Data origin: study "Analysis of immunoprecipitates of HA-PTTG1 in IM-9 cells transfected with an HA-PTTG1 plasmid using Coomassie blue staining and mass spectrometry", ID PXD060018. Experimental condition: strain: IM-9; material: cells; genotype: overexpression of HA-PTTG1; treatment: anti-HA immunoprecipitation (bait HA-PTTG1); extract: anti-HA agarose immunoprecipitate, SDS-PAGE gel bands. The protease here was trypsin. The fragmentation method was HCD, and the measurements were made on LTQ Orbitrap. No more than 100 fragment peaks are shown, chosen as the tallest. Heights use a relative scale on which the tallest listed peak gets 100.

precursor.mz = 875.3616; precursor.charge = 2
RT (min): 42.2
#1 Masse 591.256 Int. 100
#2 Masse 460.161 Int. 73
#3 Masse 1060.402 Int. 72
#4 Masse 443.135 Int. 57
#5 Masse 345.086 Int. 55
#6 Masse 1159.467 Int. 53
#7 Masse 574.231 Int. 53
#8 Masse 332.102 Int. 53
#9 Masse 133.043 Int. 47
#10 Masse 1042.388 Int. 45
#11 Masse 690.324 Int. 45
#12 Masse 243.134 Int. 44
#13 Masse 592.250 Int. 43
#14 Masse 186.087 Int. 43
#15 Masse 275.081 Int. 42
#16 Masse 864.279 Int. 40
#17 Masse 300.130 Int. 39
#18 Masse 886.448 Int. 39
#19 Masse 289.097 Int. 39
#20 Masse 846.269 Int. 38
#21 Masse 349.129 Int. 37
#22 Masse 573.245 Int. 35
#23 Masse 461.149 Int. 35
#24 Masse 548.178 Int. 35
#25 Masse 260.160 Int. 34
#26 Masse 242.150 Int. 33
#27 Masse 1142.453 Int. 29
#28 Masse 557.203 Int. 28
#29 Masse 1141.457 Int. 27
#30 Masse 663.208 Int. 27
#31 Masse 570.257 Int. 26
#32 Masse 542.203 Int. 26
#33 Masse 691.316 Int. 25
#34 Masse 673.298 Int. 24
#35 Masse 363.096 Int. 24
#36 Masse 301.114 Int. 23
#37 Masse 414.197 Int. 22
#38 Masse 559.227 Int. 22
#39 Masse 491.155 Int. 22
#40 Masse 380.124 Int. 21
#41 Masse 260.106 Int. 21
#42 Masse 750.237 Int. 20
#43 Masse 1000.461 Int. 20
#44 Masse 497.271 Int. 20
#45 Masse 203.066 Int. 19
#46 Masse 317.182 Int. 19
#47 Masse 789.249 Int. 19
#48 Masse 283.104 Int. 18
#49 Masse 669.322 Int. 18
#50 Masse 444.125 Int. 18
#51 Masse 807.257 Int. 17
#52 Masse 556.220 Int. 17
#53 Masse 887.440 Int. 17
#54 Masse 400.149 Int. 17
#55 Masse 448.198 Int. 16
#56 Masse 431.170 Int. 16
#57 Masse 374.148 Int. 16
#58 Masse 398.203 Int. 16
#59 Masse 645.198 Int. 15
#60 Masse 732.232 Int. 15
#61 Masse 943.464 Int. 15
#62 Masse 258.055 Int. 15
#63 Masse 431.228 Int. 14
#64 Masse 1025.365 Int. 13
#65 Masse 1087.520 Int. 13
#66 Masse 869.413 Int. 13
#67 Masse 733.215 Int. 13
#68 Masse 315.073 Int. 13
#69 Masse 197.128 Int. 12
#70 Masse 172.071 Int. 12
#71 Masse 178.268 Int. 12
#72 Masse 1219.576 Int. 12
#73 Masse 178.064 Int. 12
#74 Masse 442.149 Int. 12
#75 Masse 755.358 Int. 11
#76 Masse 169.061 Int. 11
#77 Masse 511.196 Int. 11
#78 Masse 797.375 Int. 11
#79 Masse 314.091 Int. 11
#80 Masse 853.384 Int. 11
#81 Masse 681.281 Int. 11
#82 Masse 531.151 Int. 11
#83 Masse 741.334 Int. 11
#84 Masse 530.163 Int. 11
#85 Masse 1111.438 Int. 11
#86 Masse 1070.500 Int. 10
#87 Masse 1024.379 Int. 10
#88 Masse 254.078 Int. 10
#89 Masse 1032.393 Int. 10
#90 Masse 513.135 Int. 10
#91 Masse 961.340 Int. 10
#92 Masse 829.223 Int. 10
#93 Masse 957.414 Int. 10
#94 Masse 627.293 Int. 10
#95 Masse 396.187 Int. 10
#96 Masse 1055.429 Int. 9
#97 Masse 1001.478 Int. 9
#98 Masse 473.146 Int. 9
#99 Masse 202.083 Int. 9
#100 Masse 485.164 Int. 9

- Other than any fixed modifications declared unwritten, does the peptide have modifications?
  Yes, this peptide has carbamidomethylation on C3 and carbamidomethylation on C13.

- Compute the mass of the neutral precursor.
  1748.709 Da, found by subtracting 1.00728 from the m/z and multiplying the difference by 2.

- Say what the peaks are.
  y2 = 260.16, y3 = 317.18, y4 = 431.23, y5 = 591.26, y6 = 690.32, y8 = 886.45, y9 = 943.46, y11 = 1087.52, b2 = 203.07, b3 = 363.10, b4 = 491.16, b5 = 548.18, b6 = 663.21, b7 = 750.24, b8 = 807.26, b9 = 864.28, b10 = 961.34, b11 = 1060.40, b12 = 1159.47, y2-H2O = 242.15, y2-NH3 = 243.13, y4-NH3 = 414.20, y5-NH3 = 574.23, y6-NH3 = 673.30, y8-NH3 = 869.41, y11-NH3 = 1070.50, b3-H2O = 345.09, b4-H2O = 473.15, b5-H2O = 530.16, b5-NH3 = 531.15, b6-H2O = 645.20, b7-H2O = 732.23, b7-NH3 = 733.22, b8-H2O = 789.25, b9-H2O = 846.27, b11-H2O = 1042.39, b12-H2O = 1141.46, b12-NH3 = 1142.45, int NG = 172.07, int QG = 186.09, int PV = 197.13, int SGG = 202.08, int VC[Carbamidomethyl] = 260.11, int C[Carbamidomethyl]N = 275.08, int C[Carbamidomethyl]Q = 289.10, int NGQ = 300.13, int QGD = 301.11, int C[Carbamidomethyl]NG = 332.10, int VC[Carbamidomethyl]N = 374.15, int VC[Carbamidomethyl]NG = 431.17, int C[Carbamidomethyl]NGQ = 460.16, int PVVC[Carbamidomethyl]NG = 627.29, imm(C(cam)) = 133.04

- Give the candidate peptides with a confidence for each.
  * DSC[Carbamidomethyl]QGDSGGPVVC[Carbamidomethyl]NGQL (prob. 0.99)